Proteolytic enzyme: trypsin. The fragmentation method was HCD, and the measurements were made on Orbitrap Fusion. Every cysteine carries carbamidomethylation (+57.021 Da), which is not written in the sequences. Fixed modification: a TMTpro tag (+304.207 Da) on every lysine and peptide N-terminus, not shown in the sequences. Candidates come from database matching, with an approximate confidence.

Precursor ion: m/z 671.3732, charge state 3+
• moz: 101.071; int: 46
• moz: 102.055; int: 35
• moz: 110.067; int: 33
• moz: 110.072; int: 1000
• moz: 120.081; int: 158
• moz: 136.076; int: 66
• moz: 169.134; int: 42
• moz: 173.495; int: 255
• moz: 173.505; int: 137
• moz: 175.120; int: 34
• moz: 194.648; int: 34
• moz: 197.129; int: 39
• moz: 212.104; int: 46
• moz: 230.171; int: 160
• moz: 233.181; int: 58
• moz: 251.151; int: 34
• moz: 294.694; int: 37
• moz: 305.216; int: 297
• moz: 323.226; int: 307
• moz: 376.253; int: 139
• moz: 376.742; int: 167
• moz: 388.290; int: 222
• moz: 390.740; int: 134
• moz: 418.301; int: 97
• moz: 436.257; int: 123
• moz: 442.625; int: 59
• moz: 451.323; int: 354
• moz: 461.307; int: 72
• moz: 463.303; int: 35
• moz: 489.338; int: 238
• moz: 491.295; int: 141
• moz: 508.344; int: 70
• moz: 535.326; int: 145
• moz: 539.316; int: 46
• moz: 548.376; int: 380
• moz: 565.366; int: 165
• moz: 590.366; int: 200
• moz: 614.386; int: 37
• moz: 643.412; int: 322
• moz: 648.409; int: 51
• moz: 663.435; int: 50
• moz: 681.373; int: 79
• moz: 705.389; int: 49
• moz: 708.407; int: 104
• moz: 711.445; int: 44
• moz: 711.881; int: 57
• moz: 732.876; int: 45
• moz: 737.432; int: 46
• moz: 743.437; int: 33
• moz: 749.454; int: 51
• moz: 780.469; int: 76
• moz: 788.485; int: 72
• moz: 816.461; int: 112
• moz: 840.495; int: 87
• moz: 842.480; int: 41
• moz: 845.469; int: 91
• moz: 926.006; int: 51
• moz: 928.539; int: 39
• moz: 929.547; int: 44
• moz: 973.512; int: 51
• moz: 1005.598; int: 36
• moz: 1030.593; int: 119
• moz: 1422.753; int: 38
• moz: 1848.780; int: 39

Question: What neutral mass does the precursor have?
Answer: The m/z less the proton mass (1.00728), all multiplied by 3, is 2011.098 Da.

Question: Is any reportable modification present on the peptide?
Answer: None.

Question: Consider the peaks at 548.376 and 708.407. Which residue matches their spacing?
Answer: For a gap of 160.031, the match is cysteine (C) with carbamidomethylation, with residue mass 160.031.

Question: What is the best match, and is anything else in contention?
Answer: WVPEITHHCPK
Reliability: 0.99

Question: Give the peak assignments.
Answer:
mz,ion
110.072,immonium H
548.376,y2
451.323,y1
305.216,tag ion
590.366,b2
491.295,b1
1030.593,b6
816.461,b4
708.407,y3
845.469,y4
711.881,y9²⁺
732.876,b9²⁺
929.547,b5
1422.753,y9
463.303,a1
102.055,immonium E